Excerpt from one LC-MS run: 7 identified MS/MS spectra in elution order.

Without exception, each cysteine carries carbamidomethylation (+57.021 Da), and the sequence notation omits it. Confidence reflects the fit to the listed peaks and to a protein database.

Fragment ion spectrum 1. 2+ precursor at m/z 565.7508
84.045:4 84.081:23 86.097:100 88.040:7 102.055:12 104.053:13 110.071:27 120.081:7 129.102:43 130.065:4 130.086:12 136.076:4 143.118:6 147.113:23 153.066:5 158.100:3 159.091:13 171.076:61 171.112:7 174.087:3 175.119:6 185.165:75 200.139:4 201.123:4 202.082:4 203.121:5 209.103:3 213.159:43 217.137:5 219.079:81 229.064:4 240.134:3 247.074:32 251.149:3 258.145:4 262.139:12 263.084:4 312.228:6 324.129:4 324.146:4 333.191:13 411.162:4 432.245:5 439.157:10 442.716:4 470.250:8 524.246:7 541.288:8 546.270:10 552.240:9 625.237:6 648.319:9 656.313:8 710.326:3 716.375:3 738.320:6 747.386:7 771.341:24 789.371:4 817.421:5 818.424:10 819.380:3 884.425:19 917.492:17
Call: DMLDDAHWK
Assignment confidence: confident
Next best: -
Peak assignments:
* 86.097 = Imm-L/I
* 219.079 = a(2)
* 129.102 = y(1)-H2O
* 247.074 = b(2)
* 110.071 = Imm-H
* 771.341 = y(6)
* 84.081 = Imm-K-NH3
* 147.113 = y(1)
* 884.425 = y(7)
* 159.091 = Imm-W
* 104.053 = Imm-M
* 333.191 = y(2)
* 130.086 = y(1)-NH3
* 439.157 = int. DDAH
* 541.288 = y(4)
* 656.313 = y(5)
* 470.250 = y(3)
* 88.040 = a(1)
* 442.716 = y(7)^2
* 324.129 = int. DAH
* 324.146 = int. HW
* 229.064 = b(2)-H2O
* 209.103 = int. AH

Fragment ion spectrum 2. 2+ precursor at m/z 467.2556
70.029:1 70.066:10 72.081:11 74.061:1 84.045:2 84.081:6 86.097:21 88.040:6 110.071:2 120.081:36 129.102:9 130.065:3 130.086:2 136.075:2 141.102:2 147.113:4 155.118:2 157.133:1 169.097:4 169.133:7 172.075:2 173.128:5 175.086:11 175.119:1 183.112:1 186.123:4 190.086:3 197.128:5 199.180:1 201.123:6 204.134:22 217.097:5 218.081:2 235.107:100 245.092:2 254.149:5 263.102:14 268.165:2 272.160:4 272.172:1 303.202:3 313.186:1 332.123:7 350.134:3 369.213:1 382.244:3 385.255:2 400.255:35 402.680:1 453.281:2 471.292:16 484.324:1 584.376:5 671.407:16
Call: DFSLAPVGK
Assignment confidence: confident
Next best: -
Peak assignments:
* 235.107 = a(2)
* 120.081 = Imm-F
* 400.255 = y(4)
* 204.134 = y(2)
* 86.097 = Imm-L/I
* 471.292 = y(5)
* 671.407 = y(7)
* 263.102 = b(2)
* 72.081 = Imm-V
* 70.066 = Imm-P
* 129.102 = y(1)-H2O
* 169.133 = int. PV-CO
* 332.123 = b(3)-H2O
* 84.081 = Imm-K-NH3
* 88.040 = a(1)
* 201.123 = int. SL
* 173.128 = int. SL-CO
* 197.128 = int. PV
* 584.376 = y(6)
* 254.149 = int. PVG
* 272.160 = int. SLA
* 147.113 = y(1)
* 169.097 = int. AP
* 186.123 = y(2)-H2O
* 350.134 = b(3)
* 303.202 = y(3)
* 382.244 = y(4)-H2O
* 268.165 = int. APV
* 130.086 = y(1)-NH3
* 141.102 = int. AP-CO
* 245.092 = b(2)-H2O
* 369.213 = int. SLAP
* 183.112 = int. SL-H2O

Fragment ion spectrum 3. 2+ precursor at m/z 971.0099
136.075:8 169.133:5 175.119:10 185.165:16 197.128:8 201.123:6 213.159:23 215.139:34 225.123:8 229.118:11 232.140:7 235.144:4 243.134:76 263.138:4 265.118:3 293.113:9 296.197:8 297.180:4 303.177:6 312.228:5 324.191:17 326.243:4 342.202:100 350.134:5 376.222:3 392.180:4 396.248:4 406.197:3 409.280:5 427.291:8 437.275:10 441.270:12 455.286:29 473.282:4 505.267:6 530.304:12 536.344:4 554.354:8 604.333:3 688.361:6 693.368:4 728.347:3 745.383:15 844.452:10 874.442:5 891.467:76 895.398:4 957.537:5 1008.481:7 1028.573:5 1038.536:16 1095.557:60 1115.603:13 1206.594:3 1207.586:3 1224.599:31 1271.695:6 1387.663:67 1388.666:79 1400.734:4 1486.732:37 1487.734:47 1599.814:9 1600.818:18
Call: ELVIVYEGFPTYGGLAGR
Assignment confidence: confident
Next best: -
Peak assignments:
* 342.202 = b(3)
* 1388.666 = y(13) 13C
* 243.134 = b(2)
* 891.467 = y(9)
* 1387.663 = y(13)
* 1095.557 = y(11)
* 1487.734 = y(14) 13C
* 1486.732 = y(14)
* 215.139 = a(2)
* 1224.599 = y(12)
* 455.286 = b(4)
* 213.159 = int. LV
* 324.191 = b(3)-H2O
* 1038.536 = y(10)
* 185.165 = int. LV-CO
* 530.304 = y(6)
* 175.119 = y(1)
* 437.275 = b(4)-H2O
* 1599.814 = y(15)
* 293.113 = int. YE
* 136.075 = Imm-Y
* 225.123 = b(2)-H2O
* 427.291 = a(4)
* 554.354 = b(5)
* 232.140 = y(2)
* 505.267 = int. IVYE
* 303.177 = y(3)
* 350.134 = int. YEG
* 874.442 = y(9)-NH3
* 312.228 = int. VIV
* 326.243 = int. LVI
* 693.368 = y(7)
* 392.180 = int. VYE
* 263.138 = int. VY
* 235.144 = int. VY-CO
* 536.344 = b(5)-H2O
* 473.282 = y(5)
* 265.118 = int. TY
* 376.222 = int. IVY
* 1206.594 = y(12)-H2O

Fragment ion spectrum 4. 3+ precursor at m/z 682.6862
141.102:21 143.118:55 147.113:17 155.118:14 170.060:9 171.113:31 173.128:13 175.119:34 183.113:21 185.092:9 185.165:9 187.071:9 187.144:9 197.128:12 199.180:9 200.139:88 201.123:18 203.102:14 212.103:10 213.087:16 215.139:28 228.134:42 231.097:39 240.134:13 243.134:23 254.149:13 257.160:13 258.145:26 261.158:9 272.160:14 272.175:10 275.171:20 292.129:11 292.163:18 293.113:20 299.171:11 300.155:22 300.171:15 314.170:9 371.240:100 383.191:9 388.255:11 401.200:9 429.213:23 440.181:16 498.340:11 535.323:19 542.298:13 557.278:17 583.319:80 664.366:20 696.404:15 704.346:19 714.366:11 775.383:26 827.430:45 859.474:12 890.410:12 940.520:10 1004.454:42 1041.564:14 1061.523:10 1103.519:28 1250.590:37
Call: AVTEIEAYQTLYEFIQK
Assignment confidence: confident
Next best: -
Peak assignments:
* 143.118 = a(2)
* 827.430 = y(6)
* 171.113 = b(2)
* 258.145 = y(2)-NH3
* 664.366 = y(5)
* 275.171 = y(2)
* 535.323 = y(4)
* 147.113 = y(1)
* 440.181 = int. YEF
* 1041.564 = y(8)
* 272.160 = b(3)
* 254.149 = b(3)-H2O
* 257.160 = y(2)-H2O
* 388.255 = y(3)
* 714.366 = b(7)
* 940.520 = y(7)
* 314.170 = int. IEA
* 401.200 = b(4)
* 383.191 = b(4)-H2O
Likely also present: NIASLGEIFVNDAFSASHR [z=3] - y(1) 175.119, b(2) 228.134, b(3) 299.171, y(5) 557.278, y(6) 704.346, y(7) 775.383, y(8) 890.410, y(9) 1004.454, y(10) 1103.519, y(11) 1250.590

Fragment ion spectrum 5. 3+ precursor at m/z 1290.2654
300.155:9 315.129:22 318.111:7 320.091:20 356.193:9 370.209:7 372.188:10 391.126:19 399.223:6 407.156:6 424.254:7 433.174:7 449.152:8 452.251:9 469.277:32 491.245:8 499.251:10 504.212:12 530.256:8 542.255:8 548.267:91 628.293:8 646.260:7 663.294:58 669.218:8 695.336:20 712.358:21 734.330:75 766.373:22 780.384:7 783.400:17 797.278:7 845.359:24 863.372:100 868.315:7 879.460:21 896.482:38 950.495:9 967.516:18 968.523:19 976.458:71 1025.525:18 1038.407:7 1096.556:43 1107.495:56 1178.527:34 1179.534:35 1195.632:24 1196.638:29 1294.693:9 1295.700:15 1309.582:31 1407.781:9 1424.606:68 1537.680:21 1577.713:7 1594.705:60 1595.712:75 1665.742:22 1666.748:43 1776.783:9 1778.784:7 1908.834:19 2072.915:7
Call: AVANINEALAEVVIGM[+15.9949]DAYDQAGIDMAMIEADGTENK
Assignment confidence: confident
Next best: -
Peak assignments:
* 863.372 = y(8)
* 548.267 = y(5)
* 1595.712 = y(15) 13C
* 734.330 = y(7)
* 976.458 = y(9)
* 1424.606 = y(13)
* 1594.705 = y(15)
* 663.294 = y(6)
* 1107.495 = y(10)
* 1096.556 = b(11)
* 1666.748 = y(16) 13C
* 896.482 = b(9)
* 1179.534 = y(11) 13C
* 1178.527 = y(11)
* 469.277 = b(5)
* 1309.582 = y(12)
* 1196.638 = b(12) 13C
* 1195.632 = b(12)
* 845.359 = y(8)-H2O
* 766.373 = b(8)-NH3
* 315.129 = int. NEA
* 1665.742 = y(16)
* 712.358 = b(7)
* 879.460 = b(9)-NH3
* 1537.680 = y(14)
* 320.091 = int. GM[+15.9949]D
* 695.336 = b(7)-NH3
* 391.126 = int. GM[+15.9949]DA
* 968.523 = b(10) 13C
* 1908.834 = y(18)
* 967.516 = b(10)
* 783.400 = b(8)
* 372.188 = y(3)-H2O
* 452.251 = b(5)-NH3
* 1294.693 = b(13)
* 950.495 = b(10)-NH3
* 300.155 = int. AEV
* 356.193 = b(4)
* 1407.781 = b(14)
* 1776.783 = y(17)-NH3
* 530.256 = y(5)-H2O
* 449.152 = int. DMAM
* 491.245 = y(4)
* 370.209 = int. QAGI
* 646.260 = y(6)-NH3
* 318.111 = int. DMA
* 433.174 = int. IGM[+15.9949]D
* 399.223 = int. AEVV
* 407.156 = int. YDQ

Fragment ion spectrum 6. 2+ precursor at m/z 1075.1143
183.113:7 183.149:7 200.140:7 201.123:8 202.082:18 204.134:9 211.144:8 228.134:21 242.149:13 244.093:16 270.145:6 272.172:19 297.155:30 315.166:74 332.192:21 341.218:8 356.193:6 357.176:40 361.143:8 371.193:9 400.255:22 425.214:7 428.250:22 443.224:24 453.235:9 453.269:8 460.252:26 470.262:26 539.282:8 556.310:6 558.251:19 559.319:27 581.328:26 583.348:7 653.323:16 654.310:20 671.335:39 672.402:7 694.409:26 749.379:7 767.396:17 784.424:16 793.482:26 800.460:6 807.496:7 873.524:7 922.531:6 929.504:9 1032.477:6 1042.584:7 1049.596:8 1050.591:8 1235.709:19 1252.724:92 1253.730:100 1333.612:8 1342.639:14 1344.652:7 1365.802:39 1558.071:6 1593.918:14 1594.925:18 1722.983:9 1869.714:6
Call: ISNIQDILPLLEQIVQQGK
Assignment confidence: confident
Next best: -
Peak assignments:
* 1253.730 = y(11) 13C
* 1252.724 = y(11)
* 315.166 = b(3)
* 357.176 = int. IQD
* 671.335 = b(6)
* 1365.802 = y(12)
* 297.155 = b(3)-H2O
* 559.319 = y(5)
* 470.262 = int. IQDI
* 694.409 = int. PLLEQI
* 460.252 = y(4)
* 581.328 = int. PLLEQ
* 443.224 = y(4)-NH3
* 400.255 = a(4)
* 428.250 = b(4)
* 228.134 = int. NI
* 332.192 = y(3)
* 654.310 = b(6)-NH3
* 202.082 = int. SN
* 1594.925 = y(14) 13C
* 767.396 = b(7)-NH3
* 244.093 = int. QD
* 784.424 = b(7)
* 653.323 = b(6)-H2O
* 1593.918 = y(14)
* 242.149 = int. IQ
* 204.134 = y(2)
* 929.504 = y(8)
* 371.193 = int. LEQ
* 539.282 = b(5)-NH3
* 453.269 = int. PLLE
* 211.144 = int. LP
* 341.218 = int. QIV
* 201.123 = b(2)
* 200.140 = int. NI-CO
* 183.113 = b(2)-H2O
* 1042.584 = y(9)
* 672.402 = y(6)
* 183.149 = int. LP-CO
* 356.193 = int. NIQ
* 556.310 = b(5)
* 800.460 = y(7)

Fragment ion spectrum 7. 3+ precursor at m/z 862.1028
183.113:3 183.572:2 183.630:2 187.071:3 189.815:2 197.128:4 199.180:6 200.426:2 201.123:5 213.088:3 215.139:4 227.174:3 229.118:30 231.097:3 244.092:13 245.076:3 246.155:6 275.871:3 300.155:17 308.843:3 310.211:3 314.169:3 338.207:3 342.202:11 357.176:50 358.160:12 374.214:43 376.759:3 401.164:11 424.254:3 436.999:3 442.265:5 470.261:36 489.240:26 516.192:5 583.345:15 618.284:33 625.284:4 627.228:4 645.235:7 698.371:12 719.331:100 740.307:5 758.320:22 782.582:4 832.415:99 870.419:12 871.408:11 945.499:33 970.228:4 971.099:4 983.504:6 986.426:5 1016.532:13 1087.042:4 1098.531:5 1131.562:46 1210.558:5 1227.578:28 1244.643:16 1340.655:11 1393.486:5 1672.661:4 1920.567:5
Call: LDQILDGDLDELIDALITEDQAR
Assignment confidence: confident
Next best: -
Peak assignments:
* 719.331 = y(6)
* 832.415 = y(7)
* 357.176 = b(3)
* 1131.562 = y(10)
* 374.214 = y(3)
* 470.261 = b(4)
* 618.284 = y(5)
* 945.499 = y(8)
* 229.118 = b(2)
* 1227.578 = b(11)
* 489.240 = y(4)
* 300.155 = int. IDA
* 1244.643 = y(11)
* 583.345 = b(5)
* 1016.532 = y(9)
* 244.092 = int. DQ
* 870.419 = b(8)
* 358.160 = int. LDE
* 698.371 = b(6)
* 1340.655 = b(12)
* 401.164 = int. LDGD
* 342.202 = int. ILD
* 983.504 = b(9)
* 199.180 = int. IL-CO
* 246.155 = y(2)
* 1098.531 = b(10)
* 201.123 = a(2)
* 442.265 = a(4)
* 215.139 = int. IT
* 197.128 = int. IT-H2O
* 245.076 = int. DE
* 227.174 = int. IL
* 231.097 = int. TE
* 213.088 = int. TE-H2O
* 187.071 = int. DA

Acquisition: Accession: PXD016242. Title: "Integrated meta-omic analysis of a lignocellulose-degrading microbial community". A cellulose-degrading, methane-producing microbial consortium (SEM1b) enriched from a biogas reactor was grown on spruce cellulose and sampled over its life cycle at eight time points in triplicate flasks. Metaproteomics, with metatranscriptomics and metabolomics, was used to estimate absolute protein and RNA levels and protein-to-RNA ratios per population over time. Conditions of this sample: organism: SEM1b microbial consortium (Ruminiclostridium thermocellum, Coprothermobacter proteolyticus, Methanothermobacter thermautotrophicus and others); material: cells from culture; medium: spruce cellulose medium; time: 13 h. Digestion of the proteins employed trypsin. Peptides were fragmented with HCD and the spectra were recorded on Q Exactive.